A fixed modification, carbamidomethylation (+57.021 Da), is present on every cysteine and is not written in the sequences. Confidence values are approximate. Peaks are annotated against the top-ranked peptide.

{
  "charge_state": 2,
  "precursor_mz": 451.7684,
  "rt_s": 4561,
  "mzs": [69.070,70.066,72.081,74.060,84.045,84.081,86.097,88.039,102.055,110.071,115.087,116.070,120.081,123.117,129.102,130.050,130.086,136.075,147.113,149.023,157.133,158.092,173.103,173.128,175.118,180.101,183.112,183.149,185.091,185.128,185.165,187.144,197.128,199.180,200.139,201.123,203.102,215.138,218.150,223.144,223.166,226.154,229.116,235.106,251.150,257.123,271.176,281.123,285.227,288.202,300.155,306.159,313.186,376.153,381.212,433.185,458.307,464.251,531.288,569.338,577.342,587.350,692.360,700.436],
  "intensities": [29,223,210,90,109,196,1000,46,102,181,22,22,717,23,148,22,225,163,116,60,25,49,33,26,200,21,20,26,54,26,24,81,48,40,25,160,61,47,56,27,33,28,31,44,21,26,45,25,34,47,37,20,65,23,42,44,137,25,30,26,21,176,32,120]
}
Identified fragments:
- 74.060: a1+
- 84.045: imm(E-H2O)
- 86.097: imm(L/I)
- 102.055: imm(E)
- 158.092: y1-NH3+
- 175.118: y1+
- 185.091: b2-H2O+
- 203.102: b2+
- 271.176: y2-NH3+
- 288.202: y2+
- 300.155: int. IEG
- 458.307: y4+
- 569.338: y5-H2O+
- 587.350: y5+
- 700.436: y6+
Peptide: TTIEGLLR (0.99)
PTMs: none
Molecular formula: C39H71N11O13
Precursor error: -1.1 ppm
From protein: Microtubule-associated protein RP/EB family member 1 (G4VQH7)
Organism: Schistosoma mansoni
Observed mass: 901.522 Da
Order not fixed by the main ion series: G5-L6

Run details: Biological source: Schistosoma mansoni. Conditions of this sample: material: male head; time: adult, 45 days after mouse infection; sex: male. The protease here was trypsin.